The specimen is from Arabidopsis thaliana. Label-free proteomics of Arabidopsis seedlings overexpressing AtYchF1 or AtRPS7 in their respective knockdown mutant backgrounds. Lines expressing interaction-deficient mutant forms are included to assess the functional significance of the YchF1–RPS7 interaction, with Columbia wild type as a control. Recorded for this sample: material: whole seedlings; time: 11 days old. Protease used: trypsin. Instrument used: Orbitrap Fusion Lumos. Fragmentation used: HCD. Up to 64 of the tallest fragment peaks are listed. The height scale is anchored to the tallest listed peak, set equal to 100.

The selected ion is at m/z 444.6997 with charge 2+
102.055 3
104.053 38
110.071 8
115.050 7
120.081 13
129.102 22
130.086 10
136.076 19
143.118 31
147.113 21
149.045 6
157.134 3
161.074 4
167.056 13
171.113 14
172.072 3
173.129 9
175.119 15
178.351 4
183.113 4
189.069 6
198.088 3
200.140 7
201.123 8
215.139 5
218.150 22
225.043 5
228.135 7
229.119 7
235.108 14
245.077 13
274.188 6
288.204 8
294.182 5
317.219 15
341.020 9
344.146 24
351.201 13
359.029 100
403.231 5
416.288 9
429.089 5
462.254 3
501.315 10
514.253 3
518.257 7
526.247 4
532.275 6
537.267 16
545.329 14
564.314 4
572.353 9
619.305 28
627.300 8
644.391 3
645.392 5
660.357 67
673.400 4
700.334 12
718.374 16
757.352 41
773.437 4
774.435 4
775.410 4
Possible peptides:
- MGYGEGFK: very strong, 99%
Calculated mass: 887.3847 Da
Bonds covered: 6 of 7
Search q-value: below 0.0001
Observed mass: 887.385 Da
Fragment ions:
- 147.113: y1
- 294.182: y2
- 351.201: y3
- 537.267: y5
- 700.334: y6
- 757.352: y7
- 189.069: b2
- 129.102: y1-H2O
- 130.086: y1-NH3
- 161.074: a2
- 102.055: Imm-E
- 104.053: Imm-M
- 120.081: Imm-F
- 136.076: Imm-Y
Likely interfering peptide: GLVTDEVR (2+, m/z 444.74): b2 171.113, y1 175.119, y2 274.188, y3 403.231, y4 518.257, y5 619.305, y6 718.374